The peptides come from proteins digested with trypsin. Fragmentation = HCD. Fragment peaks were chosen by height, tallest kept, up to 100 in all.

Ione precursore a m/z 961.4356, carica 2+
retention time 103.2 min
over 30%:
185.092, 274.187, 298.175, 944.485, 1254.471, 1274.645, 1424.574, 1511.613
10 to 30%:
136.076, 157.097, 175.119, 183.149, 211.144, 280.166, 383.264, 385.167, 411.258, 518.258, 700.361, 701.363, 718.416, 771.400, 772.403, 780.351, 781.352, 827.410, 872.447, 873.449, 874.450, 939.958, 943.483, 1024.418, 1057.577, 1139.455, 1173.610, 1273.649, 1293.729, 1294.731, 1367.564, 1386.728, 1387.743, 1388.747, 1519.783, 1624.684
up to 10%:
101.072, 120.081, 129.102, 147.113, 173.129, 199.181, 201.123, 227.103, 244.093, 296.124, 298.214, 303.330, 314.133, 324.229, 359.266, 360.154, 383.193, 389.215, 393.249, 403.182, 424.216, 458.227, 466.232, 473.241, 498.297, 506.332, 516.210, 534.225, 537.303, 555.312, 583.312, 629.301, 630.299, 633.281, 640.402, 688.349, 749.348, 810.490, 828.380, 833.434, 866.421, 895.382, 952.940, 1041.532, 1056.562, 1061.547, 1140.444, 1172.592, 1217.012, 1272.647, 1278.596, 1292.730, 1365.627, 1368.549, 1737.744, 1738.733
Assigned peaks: {"120.081": "Imm-F", "157.097": "a2", "173.129": "internal IS-CO", "175.119": "y1", "183.149": "internal PL-CO", "185.092": "b2", "201.123": "internal IS", "211.144": "internal PL", "274.187": "y2", "280.166": "b3-H2O", "298.175": "b3", "324.229": "internal PLI", "383.264": "a4", "389.215": "y3", "393.249": "b4-H2O", "411.258": "b4", "498.297": "b5", "518.258": "y4", "537.303": "b6-H2O", "555.312": "b6", "633.281": "y5", "780.351": "y6", "895.382": "y7", "952.940": "p-NH3++", "1024.418": "y8", "1139.455": "y9", "1254.471": "y10", "1367.564": "y11", "1424.574": "y12", "1511.613": "y13", "1624.684": "y14"}
Possible peptides:
1) SPLISGIDDEDFDEDVR, probability 99%
PTMs: none; Formula: C81H124N20O34; Calculated mass: 1920.8589 Da; Error: -1.2 ppm; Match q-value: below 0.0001; Precursor neutral mass: 1920.857 Da